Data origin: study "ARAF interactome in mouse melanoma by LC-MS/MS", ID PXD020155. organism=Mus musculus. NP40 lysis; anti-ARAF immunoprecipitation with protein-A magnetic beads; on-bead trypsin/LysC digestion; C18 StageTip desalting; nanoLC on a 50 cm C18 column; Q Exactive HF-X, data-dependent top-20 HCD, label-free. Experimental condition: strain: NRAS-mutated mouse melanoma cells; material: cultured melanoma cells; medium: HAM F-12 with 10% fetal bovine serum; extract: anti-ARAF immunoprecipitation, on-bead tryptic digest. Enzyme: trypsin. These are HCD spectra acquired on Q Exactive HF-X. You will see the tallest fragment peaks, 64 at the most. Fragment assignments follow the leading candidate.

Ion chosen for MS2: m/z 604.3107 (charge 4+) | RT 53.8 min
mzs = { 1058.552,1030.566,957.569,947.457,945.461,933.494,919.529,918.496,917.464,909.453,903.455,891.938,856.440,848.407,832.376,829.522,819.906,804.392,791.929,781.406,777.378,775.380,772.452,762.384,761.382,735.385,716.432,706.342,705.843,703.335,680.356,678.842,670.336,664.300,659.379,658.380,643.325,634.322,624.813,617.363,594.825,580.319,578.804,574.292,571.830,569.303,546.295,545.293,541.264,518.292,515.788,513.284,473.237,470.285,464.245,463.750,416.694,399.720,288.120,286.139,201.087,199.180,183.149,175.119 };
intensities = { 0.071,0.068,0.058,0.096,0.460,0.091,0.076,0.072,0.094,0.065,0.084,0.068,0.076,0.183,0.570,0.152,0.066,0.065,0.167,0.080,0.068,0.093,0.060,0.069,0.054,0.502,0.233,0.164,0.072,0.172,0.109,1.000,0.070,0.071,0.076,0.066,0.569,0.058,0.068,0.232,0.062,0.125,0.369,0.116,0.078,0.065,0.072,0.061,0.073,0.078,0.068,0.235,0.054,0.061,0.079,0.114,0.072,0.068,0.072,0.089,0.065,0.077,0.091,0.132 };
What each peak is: {"y12++": 678.842, "b7": 832.376, "y11++": 643.325, "y13++": 735.385, "b8": 945.461, "y10++": 578.804, "y9++": 513.284, "b6": 703.335, "y14++": 791.929, "y1": 175.119, "b5": 574.292, "y8++": 463.750, "a8": 917.464, "y7-NH3": 781.406, "y15++": 856.440, "b7++": 416.694, "b9": 1058.552, "y12-NH3++": 670.336, "y7++": 399.720, "y8-NH3": 909.453, "int AE": 201.087, "y11-H2O++": 634.322, "b8++": 473.237}
Candidate peptides:
* TRTSQEELLAEMVQGQNRAPR [near certain, 99%]
PTMs: none; Mass error: +0.2 ppm; Matched intensity: 59%; Bonds covered: 11 of 20; Protein: Zinc finger CCCH domain-containing protein 14 (Zc3h14, Q8BJ05); Species: Mus musculus; Neutral mass: 2413.214 Da; Residues the ladder does not order: T1-Q5, G15-P20